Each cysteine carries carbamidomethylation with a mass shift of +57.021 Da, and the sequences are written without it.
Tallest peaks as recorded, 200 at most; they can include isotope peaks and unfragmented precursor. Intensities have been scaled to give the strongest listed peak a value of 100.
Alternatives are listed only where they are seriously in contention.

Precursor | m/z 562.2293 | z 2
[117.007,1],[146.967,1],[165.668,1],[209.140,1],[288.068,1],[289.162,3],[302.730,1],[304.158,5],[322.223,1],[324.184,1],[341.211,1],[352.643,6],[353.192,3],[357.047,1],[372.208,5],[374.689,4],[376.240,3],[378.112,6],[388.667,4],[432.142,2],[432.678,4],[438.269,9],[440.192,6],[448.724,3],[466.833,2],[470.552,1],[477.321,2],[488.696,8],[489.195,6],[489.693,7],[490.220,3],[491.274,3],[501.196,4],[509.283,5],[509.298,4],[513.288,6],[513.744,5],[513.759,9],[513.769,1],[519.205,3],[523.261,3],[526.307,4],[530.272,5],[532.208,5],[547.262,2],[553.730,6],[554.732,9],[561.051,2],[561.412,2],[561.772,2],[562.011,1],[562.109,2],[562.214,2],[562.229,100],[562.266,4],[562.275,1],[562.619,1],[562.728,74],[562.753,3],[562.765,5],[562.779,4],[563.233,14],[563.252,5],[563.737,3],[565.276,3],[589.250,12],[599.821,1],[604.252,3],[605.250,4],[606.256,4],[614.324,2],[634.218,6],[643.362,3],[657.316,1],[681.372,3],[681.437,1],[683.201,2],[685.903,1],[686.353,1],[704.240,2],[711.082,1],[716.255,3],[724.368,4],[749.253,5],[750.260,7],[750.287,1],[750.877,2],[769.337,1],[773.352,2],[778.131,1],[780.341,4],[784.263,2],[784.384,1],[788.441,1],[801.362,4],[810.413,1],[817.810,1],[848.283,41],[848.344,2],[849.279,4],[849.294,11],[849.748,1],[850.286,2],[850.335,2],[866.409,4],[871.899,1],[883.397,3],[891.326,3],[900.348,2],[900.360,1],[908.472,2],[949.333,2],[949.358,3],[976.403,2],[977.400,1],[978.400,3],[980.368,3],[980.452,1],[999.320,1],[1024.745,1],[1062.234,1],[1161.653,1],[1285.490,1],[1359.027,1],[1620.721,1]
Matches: {"FKY(ph)DDAER": "confident"}
PTMs: phosphorylation on Y3; Error: +5.1 ppm; Intensity explained: 36%; Protein match: Elongation factor 1-delta (EEF1D, P29692); Neutral mass: 1122.444 Da
Marked peaks:
562.229,parent²⁺
848.283,y6
849.294,y6 isotope
488.696,y7²⁺
489.693,y7²⁺ 2nd isotope
489.195,y7²⁺ isotope
634.218,b4
749.253,b5
304.158,y2
605.250,y5
501.196,b3-H2O
849.279,y6 isotope
490.220,y4
519.205,b3
949.333,b7
850.286,y6 2nd isotope

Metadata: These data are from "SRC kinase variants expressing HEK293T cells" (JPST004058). The sample was taken from Homo sapiens. Experimental condition: strain: HEK293T; material: cell lysate; extract: TiO2 phosphopeptide enrichment. The proteins had been digested by trypsin.